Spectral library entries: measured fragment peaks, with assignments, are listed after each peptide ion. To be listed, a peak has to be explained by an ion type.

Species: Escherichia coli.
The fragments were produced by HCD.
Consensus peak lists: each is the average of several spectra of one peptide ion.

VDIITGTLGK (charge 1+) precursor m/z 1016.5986
84.081 = 7 immonium K-NH3;
86.097 = 100 immonium L/I;
129.102 = 10 y1-H2O;
147.113 = 9 y1;
186.124 = 7 y2-H2O;
204.134 = 30 y2;
215.104 = 6 b2;
242.114 = 7 internal TGT-H2O;
260.125 = 10 internal TGT;
300.193 = 7 a3;
317.219 = 33 y3;
328.186 = 70 b3;
413.275 = 10 a4;
418.266 = 27 y4;
441.270 = 26 b4;
457.277 = 6 y5-H2O;
475.287 = 51 y5;
524.308 = 11 b5-H2O;
542.319 = 11 b5;
558.326 = 8 y6-H2O;
576.335 = 76 y6;
682.376 = 34 b7-H2O;
689.418 = 19 y7;
700.383 = 18 b7;
795.460 = 10 b8-H2O;
802.502 = 21 y8;
998.590 = 16 prec-H2O
Chance of being right: 99%

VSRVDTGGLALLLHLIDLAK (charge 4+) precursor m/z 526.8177
147.114 = 26 y1;
169.098 = 41 b2-H2O;
218.151 = 18 y2;
331.236 = 25 y3;
405.250 = 39 y7++;
446.263 = 14 y4;
458.238 = 20 internal SRVD;
461.792 = 22 y8++;
479.264 = 13 internal HLID;
518.335 = 24 y9++;
557.307 = 34 b5;
559.354 = 19 y5;
574.877 = 27 y10++;
610.397 = 43 y11++;
658.356 = 13 b6;
669.068 = 15 y19+++;
672.434 = 36 y6;
715.378 = 16 b7;
744.403 = 13 a8;
754.386 = 12 b8-H2O;
772.399 = 100 b8;
809.493 = 57 y7;
885.483 = 18 b9;
922.577 = 34 y8;
1035.662 = 19 y9
Chance of being right: 99%